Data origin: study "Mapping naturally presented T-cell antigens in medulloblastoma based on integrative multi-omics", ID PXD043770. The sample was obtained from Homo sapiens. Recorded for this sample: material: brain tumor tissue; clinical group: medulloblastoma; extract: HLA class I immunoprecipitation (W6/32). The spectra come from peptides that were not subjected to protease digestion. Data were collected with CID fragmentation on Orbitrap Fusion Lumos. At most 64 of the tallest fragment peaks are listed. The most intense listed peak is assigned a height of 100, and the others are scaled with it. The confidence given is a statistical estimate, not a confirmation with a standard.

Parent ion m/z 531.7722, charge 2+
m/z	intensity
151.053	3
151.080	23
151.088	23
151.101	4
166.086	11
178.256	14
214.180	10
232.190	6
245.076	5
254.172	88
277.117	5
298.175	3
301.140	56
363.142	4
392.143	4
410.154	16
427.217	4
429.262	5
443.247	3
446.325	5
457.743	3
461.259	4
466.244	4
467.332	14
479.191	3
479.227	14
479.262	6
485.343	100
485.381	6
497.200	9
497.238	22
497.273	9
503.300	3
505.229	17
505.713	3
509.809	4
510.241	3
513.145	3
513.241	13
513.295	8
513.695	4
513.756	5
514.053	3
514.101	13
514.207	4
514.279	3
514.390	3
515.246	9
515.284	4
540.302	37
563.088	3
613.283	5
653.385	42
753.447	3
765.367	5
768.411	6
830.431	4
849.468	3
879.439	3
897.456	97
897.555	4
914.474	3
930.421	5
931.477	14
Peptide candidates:
* SPIEIIDEF 0.99
Formula: C49H75N9O17
Backbone bonds with an ion: 6 of 8
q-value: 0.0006
Observed mass: 1061.530 Da
Order not shown by the fragments: S1-I3
Annotated peaks:
- y1, 166.086
- y3, 410.154
- y6, 765.367
- b3, 298.175
- b4, 427.217
- b5, 540.302
- b6, 653.385
- b7, 768.411
- b8, 897.456
- y2-H2O, 277.117
- y3-H2O, 392.143
- y4-H2O, 505.229
- b8-H2O, 879.439